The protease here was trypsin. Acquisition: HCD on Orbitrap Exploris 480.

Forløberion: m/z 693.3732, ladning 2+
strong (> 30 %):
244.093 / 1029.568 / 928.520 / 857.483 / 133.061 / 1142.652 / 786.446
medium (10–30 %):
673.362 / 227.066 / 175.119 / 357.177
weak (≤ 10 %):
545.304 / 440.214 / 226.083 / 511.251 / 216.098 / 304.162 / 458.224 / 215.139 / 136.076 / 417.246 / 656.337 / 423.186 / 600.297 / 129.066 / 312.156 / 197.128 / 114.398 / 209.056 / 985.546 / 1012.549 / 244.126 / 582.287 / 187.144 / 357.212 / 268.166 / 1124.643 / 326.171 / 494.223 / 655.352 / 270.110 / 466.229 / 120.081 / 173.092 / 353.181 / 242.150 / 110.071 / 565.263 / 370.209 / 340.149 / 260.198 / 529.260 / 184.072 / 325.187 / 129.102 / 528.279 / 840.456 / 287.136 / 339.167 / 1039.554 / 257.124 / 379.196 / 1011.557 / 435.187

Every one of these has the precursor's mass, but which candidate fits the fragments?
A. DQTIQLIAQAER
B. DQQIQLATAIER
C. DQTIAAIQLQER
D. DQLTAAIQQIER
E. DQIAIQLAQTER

Which one? D, DQLTAAIQQIER.

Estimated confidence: 0.99
Labelled peaks:
b2 244.09
y9 1029.57
y8 928.52
y7 857.48
y10 1142.65
y6 786.45
y5 673.36
b2-17 227.07
y1 175.12
b3 357.18
y4 545.30
b4-18 440.21
b2-18 226.08
b5-18 511.25
a2 216.10
y2 304.16
b4 458.22
internal-LT 215.14
y3 417.25
y5-17 656.34
b6 600.30
internal-LT-18 197.13
y9-17 1012.55
b6-18 582.29
internal-LT-28 187.14
internal-LTAA 357.21
y10-18 1124.64
y5-18 655.35
internal-TA 173.09
internal-QL 242.15
internal-IQQ 370.21
b3-17 340.15
b5 529.26
y4-17 528.28
y7-17 840.46
y2-17 287.14
b3-18 339.17
internal-QQ 257.12
y9-18 1011.56